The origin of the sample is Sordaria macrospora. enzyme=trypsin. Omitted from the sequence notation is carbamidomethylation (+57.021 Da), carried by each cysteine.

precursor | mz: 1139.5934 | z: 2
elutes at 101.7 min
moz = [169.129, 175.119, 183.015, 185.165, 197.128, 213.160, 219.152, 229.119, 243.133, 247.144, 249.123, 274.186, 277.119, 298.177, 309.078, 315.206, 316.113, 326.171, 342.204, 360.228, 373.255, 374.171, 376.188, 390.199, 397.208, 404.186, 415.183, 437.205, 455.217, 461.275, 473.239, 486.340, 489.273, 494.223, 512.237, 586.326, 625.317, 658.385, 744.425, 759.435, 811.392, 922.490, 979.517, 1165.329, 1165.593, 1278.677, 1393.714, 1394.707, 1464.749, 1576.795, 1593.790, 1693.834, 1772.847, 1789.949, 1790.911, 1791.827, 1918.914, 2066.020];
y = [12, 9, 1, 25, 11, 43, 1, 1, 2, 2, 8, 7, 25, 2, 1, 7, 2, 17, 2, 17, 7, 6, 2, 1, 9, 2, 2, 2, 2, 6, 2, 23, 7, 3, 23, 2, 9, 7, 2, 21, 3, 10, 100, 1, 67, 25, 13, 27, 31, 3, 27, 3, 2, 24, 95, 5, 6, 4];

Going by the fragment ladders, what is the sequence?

The precursor ion (m/z 1139.5934, charge 2+) has a neutral mass of 2277.172 Da.

y-ion series, C-terminus onward, starting at 19.018 (water plus a proton):
y1 175.119: +156.101 = R
y2 274.186: +99.067 = V
y3 373.255: +99.069 = V
y4 486.340: +113.085 = L/I
y6 658.385: +172.045 = possibly D + G (order not shown)
y7 759.435: +101.050 = T
y8 922.490: +163.055 = Y
y9 979.517: +57.027 = G
y10 1165.593: +186.076 = W
y11 1278.677: +113.084 = L/I
y12 1393.714: +115.037 = D
y13 1464.749: +71.035 = A
y14 1593.790: +129.041 = E
y? 2066.020: +472.230 = residues left unassigned
Gap between the last y ion and the whole peptide (MH+): 212.16 = possibly L/I + V (order not shown)

b ladder, starting at 1.007 for a proton, read from the N-terminus:
b2 213.160: +212.153 = possibly L/I + V (order not shown)
b3 360.228: +147.068 = F
b4 489.273: +129.045 = E
b5 586.326: +97.053 = P

From b 586.326, y 1593.790 and the neutral mass: 99.07 = V

These singly charged ions give only part of the sequence: <212.153>FEPVEADLWGYT<172.045>LVVR. L is written for L/I.

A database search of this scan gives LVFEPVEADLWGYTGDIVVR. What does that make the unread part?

The gap of 212.153 is LV, calculated 212.152.
The gap of 172.045 is GD, calculated 172.048.
The peptide's calculated mass is 2277.168 Da.

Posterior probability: 99%
Peak identities:
| m/z | ion |
|---|---|
| 175.119 | y1 |
| 185.165 | a2 |
| 197.128 | int(PV) |
| 213.160 | b2 |
| 229.119 | int(VE) |
| 247.144 | int(VF) |
| 249.123 | int(FE-CO) |
| 274.186 | y2 |
| 277.119 | int(FE) |
| 316.113 | int(EAD) |
| 326.171 | int(EPV) |
| 360.228 | b3 |
| 373.255 | y3 |
| 374.171 | int(FEP) |
| 376.188 | int(VFE) |
| 397.208 | int(PVEA) |
| 415.183 | int(VEAD) |
| 461.275 | a4 |
| 473.239 | int(VFEP) |
| 486.340 | y4 |
| 489.273 | b4 |
| 512.237 | int(PVEAD) |
| 586.326 | b5 |
| 625.317 | int(PVEADL) |
| 658.385 | y6 |
| 759.435 | y7 |
| 922.490 | y8 |
| 979.517 | y9 |
| 1165.593 | y10 |
| 1278.677 | y11 |
| 1393.714 | y12 |
| 1464.749 | y13 |
| 1593.790 | y14 |
| 2066.020 | y18 |